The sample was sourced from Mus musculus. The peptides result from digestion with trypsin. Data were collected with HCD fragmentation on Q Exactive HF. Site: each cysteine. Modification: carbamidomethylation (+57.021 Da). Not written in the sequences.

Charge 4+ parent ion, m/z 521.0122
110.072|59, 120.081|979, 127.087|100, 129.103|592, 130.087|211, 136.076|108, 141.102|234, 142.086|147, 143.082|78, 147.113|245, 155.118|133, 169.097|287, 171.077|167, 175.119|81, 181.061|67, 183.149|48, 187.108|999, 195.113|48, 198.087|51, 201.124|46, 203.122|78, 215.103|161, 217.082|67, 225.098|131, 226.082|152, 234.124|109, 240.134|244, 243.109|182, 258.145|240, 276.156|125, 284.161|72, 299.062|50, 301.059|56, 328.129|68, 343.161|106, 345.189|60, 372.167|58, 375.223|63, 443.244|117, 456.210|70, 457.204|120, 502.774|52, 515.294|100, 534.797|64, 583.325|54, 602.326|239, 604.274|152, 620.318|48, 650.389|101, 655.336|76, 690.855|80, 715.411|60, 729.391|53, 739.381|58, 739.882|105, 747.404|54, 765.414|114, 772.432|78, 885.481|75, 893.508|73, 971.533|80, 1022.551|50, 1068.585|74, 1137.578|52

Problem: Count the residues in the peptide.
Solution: Its length is 18 residues.

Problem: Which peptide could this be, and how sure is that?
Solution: DVQNFPAATDEKDKFVEK - near certain

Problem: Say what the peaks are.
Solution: y1 147.113, y2 276.156, y3 375.223, y5 650.389, y6 765.414, y7 893.508, y8 1022.551, y9 1137.578, y11++ 655.336, y12++ 690.855, y13++ 739.381, b2 215.103, b3 343.161, b4 457.204, b5 604.274, y1-H2O 129.103, y1-NH3 130.087, y2-H2O 258.145, y6-H2O 747.404, y8-H2O++ 502.774, a2 187.108, internal-PA-CO 141.102, internal-AA 143.082, internal-PA 169.097, internal-TD 217.082, internal-PAA 240.134, internal-QN 243.109, internal-PAATD 456.210, Imm-F 120.081